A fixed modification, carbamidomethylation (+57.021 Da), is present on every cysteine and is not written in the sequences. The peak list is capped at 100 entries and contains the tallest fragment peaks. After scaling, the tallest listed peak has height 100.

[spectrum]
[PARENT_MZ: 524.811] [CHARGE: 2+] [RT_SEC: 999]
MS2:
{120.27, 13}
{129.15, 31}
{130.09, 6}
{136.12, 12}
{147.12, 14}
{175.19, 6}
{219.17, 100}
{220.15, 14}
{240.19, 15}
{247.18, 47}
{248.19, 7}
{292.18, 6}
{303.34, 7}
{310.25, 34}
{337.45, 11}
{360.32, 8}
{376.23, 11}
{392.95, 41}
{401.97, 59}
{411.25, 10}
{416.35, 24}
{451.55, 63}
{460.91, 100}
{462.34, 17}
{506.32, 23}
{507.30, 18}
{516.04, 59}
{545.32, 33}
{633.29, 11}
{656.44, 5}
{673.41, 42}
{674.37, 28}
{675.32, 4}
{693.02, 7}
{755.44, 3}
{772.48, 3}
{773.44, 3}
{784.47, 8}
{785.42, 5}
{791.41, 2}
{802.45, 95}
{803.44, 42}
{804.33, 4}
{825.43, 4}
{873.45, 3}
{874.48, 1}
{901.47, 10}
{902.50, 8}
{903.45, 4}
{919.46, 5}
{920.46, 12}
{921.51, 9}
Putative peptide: FVEKEIRK
Posterior probability: 99%
Molecular formula: C48H81N13O13 | Calculated monoisotopic mass: 1047.6077 Da | Source protein: V-type proton ATPase 116 kDa subunit a 1 (Atp6v0a1, Q9Z1G4) | Residues: 67-74
Matched peaks: 129.15 (y1-H2O), 147.12 (y1), 219.17 (a2), 247.18 (b2), 303.34 (y2), 337.45 (y5^2+), 376.23 (b3), 401.97 (y6^2+), 416.35 (y3), 451.55 (y7^2+), 516.04 (p-H2O^2+), 545.32 (y4), 633.29 (b5), 656.44 (y5-NH3), 673.41 (y5), 784.47 (y6-H2O), 802.45 (y6), 803.44 (y6 iso1), 901.47 (y7), 902.50 (b7), 903.45 (b7 iso1)

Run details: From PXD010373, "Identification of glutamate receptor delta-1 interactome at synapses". Organism of origin: Mus musculus. Conditions of this sample: strain: Swiss; material: brain synaptic membrane fraction; time: postnatal day 15; extract: immunoprecipitation, on-bead tryptic digest. Digest: trypsin. Instrument and fragmentation method: Orbitrap Fusion Lumos, HCD. Fragment tolerance: 0.5 m/z.